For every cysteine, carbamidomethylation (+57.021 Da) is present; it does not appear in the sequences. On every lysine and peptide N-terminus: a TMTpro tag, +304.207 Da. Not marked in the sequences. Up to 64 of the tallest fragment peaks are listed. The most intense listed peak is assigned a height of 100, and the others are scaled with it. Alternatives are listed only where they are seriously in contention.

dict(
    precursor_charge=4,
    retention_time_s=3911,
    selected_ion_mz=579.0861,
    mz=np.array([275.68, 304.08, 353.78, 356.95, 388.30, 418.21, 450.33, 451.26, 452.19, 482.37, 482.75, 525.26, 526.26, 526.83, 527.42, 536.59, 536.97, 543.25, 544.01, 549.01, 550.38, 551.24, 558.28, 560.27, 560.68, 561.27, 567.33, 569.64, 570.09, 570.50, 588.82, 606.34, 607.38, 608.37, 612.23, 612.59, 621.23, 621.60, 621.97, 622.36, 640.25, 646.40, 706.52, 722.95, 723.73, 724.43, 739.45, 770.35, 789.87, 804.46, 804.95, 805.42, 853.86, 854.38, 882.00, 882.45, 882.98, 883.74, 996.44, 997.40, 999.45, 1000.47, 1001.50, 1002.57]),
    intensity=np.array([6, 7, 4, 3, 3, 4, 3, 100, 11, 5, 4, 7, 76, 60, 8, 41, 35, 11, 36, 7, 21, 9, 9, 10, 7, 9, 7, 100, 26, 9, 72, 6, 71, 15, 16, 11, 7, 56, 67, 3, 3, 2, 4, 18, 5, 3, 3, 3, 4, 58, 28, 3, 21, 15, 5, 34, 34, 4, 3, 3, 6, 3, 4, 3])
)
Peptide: ATVHRPSYLDYVGVK
Reliability: 0.99
PTMs: only the fixed ones; Elemental formula: C94[13C]14H171N23[15N]4O28; Calculated monoisotopic mass: 2312.3138 Da; Precursor mass error: +0.6 ppm; Intensity explained: 52%; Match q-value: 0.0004
Assignments: 451.26 = y1 | 452.19 = y1 iso1 | 536.97 = b11³⁺ | 550.38 = y2 | 551.24 = y2 iso1 | 558.28 = b3-H2O | 569.64 = b12³⁺ | 588.82 = b13³⁺ | 607.38 = y3 | 608.37 = y3 iso1 | 621.97 = b14³⁺ or y8-H2O²⁺ | 706.52 = y4 | 722.95 = y10²⁺ or b10²⁺ | 804.46 = b11²⁺ | 853.86 = b12²⁺ | 882.45 = b13²⁺

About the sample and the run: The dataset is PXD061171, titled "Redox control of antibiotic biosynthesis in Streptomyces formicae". Species sampled: Streptomyces formicae. Recorded for this sample: material: whole-cell biomass; medium: SFM agar; time: 5 days growth. Protease for the digest: trypsin. Recorded with CID fragmentation (instrument: Orbitrap Eclipse). The fragment scans are low resolution (about ±0.5 m/z).